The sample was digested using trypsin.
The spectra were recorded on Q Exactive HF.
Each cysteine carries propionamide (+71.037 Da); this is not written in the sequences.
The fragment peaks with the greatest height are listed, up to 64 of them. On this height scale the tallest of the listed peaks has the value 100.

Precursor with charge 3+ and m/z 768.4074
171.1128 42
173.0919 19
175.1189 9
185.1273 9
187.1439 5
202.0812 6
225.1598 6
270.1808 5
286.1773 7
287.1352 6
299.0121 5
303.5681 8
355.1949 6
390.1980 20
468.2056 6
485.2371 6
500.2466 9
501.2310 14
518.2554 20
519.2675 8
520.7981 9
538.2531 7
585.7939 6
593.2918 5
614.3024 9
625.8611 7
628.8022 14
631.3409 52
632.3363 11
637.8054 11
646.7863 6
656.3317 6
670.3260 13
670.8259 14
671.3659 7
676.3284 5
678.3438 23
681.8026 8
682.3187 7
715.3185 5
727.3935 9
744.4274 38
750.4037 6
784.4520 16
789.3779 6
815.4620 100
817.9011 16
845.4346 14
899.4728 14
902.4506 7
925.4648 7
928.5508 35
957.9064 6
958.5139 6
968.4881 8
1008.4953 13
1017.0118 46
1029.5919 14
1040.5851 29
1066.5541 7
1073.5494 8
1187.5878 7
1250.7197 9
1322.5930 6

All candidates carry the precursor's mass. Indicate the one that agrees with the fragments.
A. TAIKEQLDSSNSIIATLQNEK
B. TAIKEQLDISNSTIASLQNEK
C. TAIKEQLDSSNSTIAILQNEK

C. Match counts for b and y ions: 12 for A, 8 for B and 15 for C.

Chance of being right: 99%
Matched peaks: {"173.0919": "b(2)", "185.1273": "internal-AI", "202.0812": "internal-SN", "286.1773": "b(3)", "390.1980": "y(3)", "485.2371": "internal-LQNE", "500.2466": "y(4)-H2O", "501.2310": "y(4)-NH3", "518.2554": "y(4)", "585.7939": "b(11)-NH3^2", "614.3024": "y(5)-NH3", "628.8022": "b(12)-H2O^2", "631.3409": "y(5)", "637.8054": "b(12)^2", "671.3659": "b(6)", "727.3935": "y(6)-NH3", "744.4274": "y(6)", "784.4520": "b(7)", "815.4620": "y(7)", "899.4728": "b(8)", "928.5508": "y(8)", "968.4881": "b(9)-H2O", "1029.5919": "y(9)", "1073.5494": "b(10)", "1187.5878": "b(11)"}